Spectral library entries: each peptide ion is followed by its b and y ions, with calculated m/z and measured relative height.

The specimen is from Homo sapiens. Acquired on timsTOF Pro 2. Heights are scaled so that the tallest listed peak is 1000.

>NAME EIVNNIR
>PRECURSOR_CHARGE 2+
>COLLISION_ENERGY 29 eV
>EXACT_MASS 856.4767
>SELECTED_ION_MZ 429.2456
342.202 | 376 [b_3]
402.246 | 884 [y_3]
516.289 | 434 [y_4]
570.288 | 587 [b_5]
615.357 | 1000 [y_5]
728.441 | 281 [y_6]

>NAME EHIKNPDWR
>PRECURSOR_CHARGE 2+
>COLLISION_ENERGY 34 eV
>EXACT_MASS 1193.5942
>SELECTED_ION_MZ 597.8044
267.109 | 712 [b_2]
361.198 | 504 [y_2]
380.193 | 577 [b_3]
573.278 | 81 [y_4]
622.331 | 622 [b_5]
687.321 | 1000 [y_5]
815.416 | 648 [y_6]
928.500 | 504 [y_7]

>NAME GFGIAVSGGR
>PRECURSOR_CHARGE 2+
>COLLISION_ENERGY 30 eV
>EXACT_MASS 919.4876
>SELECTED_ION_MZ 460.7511
205.097 | 303 [b_2]
262.119 | 242 [b_3]
289.162 | 189 [y_3]
375.203 | 318 [b_4]
376.194 | 292 [y_4]
446.240 | 152 [b_5]
475.262 | 499 [y_5]
545.308 | 254 [b_6]
546.299 | 1000 [y_6]
659.383 | 332 [y_7]
716.405 | 659 [y_8]

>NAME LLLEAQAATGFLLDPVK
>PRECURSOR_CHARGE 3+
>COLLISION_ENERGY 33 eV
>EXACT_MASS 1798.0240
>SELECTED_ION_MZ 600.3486
343.234 | 938 [y_3]
469.302 | 866 [b_4]
540.339 | 505 [b_5]
571.345 | 866 [y_5]
668.398 | 711 [b_6]
684.429 | 1000 [y_6]
739.435 | 649 [b_7]
810.472 | 608 [b_8]
888.519 | 567 [y_8]
968.541 | 381 [b_10]
989.567 | 660 [y_9]
1060.604 | 598 [y_10]

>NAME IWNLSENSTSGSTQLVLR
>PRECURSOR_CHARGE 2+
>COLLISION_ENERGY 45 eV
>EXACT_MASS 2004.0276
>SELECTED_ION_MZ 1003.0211
288.203 | 980 [y_2]
300.171 | 738 [b_2]
387.271 | 408 [y_3]
414.214 | 806 [b_3]
500.355 | 815 [y_4]
527.298 | 845 [b_4]
614.330 | 952 [b_5]
628.414 | 602 [y_5]
729.462 | 708 [y_6]
743.372 | 563 [b_6]
857.415 | 379 [b_7]
873.515 | 602 [y_8]
944.447 | 806 [b_8]
960.547 | 854 [y_9]
1045.495 | 699 [b_9]
1061.595 | 670 [y_10]
1132.527 | 340 [b_10]
1148.627 | 1000 [y_11]
1262.670 | 738 [y_12]
1391.713 | 447 [y_13]
1478.745 | 359 [y_14]

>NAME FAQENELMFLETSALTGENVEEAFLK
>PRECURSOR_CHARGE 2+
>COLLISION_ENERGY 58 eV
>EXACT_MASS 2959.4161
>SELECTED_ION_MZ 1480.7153
478.302 | 1000 [y_4]
719.299 | 449 [b_6]
736.388 | 424 [y_6]
832.384 | 246 [b_7]
835.456 | 390 [y_7]
949.499 | 652 [y_8]
963.424 | 669 [b_8]
1110.492 | 508 [b_9]
1135.563 | 280 [y_10]
1223.577 | 313 [b_10]
1236.611 | 500 [y_11]
1349.695 | 390 [y_12]
1608.812 | 602 [y_15]

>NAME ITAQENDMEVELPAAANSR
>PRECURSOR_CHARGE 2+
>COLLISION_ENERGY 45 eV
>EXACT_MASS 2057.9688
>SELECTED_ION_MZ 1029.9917
215.139 | 403 [b_2]
414.235 | 166 [b_4]
447.231 | 530 [y_4]
518.268 | 354 [y_5]
543.277 | 420 [b_5]
589.305 | 486 [y_6]
657.320 | 392 [b_6]
686.358 | 1000 [y_7]
799.442 | 276 [y_8]
903.388 | 110 [b_8]
928.485 | 254 [y_9]
1027.553 | 348 [y_10]
1032.430 | 122 [b_9]
1131.499 | 282 [b_10]
1156.596 | 420 [y_11]
1260.541 | 166 [b_11]
1287.636 | 365 [y_12]
1373.625 | 315 [b_12]

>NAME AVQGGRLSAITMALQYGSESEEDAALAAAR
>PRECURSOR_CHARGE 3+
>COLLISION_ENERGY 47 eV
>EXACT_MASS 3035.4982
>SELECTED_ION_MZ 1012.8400
299.171 | 520 [b_3]
385.219 | 50 [b_8^2+]
685.385 | 363 [b_14^2+]
769.432 | 425 [b_8]
834.379 | 604 [y_16^2+]
890.921 | 771 [y_17^2+]
991.960 | 1000 [y_19^2+]
1054.600 | 905 [b_11]
1075.531 | 363 [b_21^2+]
1312.653 | 598 [y_25^2+]

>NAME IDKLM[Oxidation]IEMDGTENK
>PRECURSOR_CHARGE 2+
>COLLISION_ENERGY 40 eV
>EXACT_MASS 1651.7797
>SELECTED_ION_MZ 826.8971
261.156 | 481 [y_2]
357.213 | 506 [b_3]
390.198 | 626 [y_3]
470.297 | 665 [b_4]
548.267 | 583 [y_5]
617.333 | 487 [b_5]
663.294 | 494 [y_6]
730.417 | 1000 [b_6]
794.335 | 240 [y_7]
859.459 | 671 [b_7]
923.378 | 443 [y_8]
990.500 | 405 [b_8]
1036.462 | 513 [y_9]
1105.527 | 386 [b_9]
1183.497 | 917 [y_10]
1296.581 | 285 [y_11]

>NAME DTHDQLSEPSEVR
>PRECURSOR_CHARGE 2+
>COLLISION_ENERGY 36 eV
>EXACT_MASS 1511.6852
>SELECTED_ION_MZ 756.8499
354.141 | 1000 [b_3]
469.168 | 658 [b_4]
587.315 | 802 [y_5]
710.310 | 522 [b_6]
716.357 | 541 [y_6]
797.342 | 459 [b_7]
803.389 | 631 [y_7]
916.473 | 297 [y_8]
926.385 | 856 [b_8]
1044.532 | 315 [y_9]
1110.470 | 90 [b_10]
1159.559 | 441 [y_10]
1239.512 | 396 [b_11]

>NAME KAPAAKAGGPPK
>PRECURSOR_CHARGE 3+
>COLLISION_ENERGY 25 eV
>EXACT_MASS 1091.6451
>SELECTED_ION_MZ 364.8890
348.214 | 841 [b_8^2+]
368.229 | 599 [b_4]
398.240 | 568 [y_4]
447.264 | 614 [y_10^2+]
455.261 | 1000 [y_5]
473.777 | 439 [b_11^2+]
482.782 | 886 [y_11^2+]
526.298 | 773 [y_6]
654.393 | 727 [y_7]
752.441 | 424 [b_9]